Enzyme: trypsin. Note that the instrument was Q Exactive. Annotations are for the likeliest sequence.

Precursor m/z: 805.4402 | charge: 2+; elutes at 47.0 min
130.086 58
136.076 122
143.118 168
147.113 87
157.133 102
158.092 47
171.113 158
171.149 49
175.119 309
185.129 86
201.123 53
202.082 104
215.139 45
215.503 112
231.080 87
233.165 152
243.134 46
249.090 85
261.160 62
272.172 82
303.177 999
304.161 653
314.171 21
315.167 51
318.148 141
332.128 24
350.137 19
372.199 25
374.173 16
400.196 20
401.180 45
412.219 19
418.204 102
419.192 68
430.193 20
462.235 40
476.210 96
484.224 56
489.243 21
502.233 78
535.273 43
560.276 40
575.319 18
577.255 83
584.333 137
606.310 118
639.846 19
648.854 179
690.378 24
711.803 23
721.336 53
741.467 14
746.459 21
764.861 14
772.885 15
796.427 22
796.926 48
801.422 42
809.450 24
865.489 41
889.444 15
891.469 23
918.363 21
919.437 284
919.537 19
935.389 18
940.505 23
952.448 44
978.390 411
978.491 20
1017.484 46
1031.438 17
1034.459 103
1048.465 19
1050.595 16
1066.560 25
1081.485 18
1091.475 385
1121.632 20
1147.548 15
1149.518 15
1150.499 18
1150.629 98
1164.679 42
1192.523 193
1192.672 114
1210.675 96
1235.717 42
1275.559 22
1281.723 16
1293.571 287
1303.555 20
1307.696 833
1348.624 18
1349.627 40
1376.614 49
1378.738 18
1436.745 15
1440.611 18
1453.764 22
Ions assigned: 175.119 (y1 +R) | 303.177 (y3 +AG) | 418.204 (y4 +N(+0.98)) | 489.243 (y5 +A) | 560.276 (y6 +A) | 801.422 (y8 +QI) | 584.333 (y11++ +PIR) | 648.854 (y12++ +E) | 185.129 (b2 +AL) | 314.171 (b3 +E) | 809.450 (b7) | 1050.595 (b9 +QI) | 1121.632 (b10 +A) | 1192.672 (b11 +A) | 1307.696 (b12 +N(+0.98)) | 1378.738 (b13 +A) | 158.092 (y1-NH3) | 400.196 (y4-H2O) | 401.180 (y4-NH3) | 940.505 (y9-NH3) | 1150.629 (y11-NH3) | 639.846 (y12-H2O++) | 157.133 (a2) | 1164.679 (a11) | 796.427 (precursor-H2O++) | 796.926 (precursor-NH3++)
Likeliest peptide: ALEEPIRQIAAN(+0.98)AGR
Confidence: very high
Alternatives: -
Formula: C68H116N22O23; Calculated monoisotopic mass: 1608.8584 Da; Error: +4.6 ppm; Intensity explained: 38%; Backbone bonds with an ion: 10 of 14; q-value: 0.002; Neutral mass: 1608.866 Da; Residues whose order the peaks leave open: A1-L2, P5-R7, Q8-I9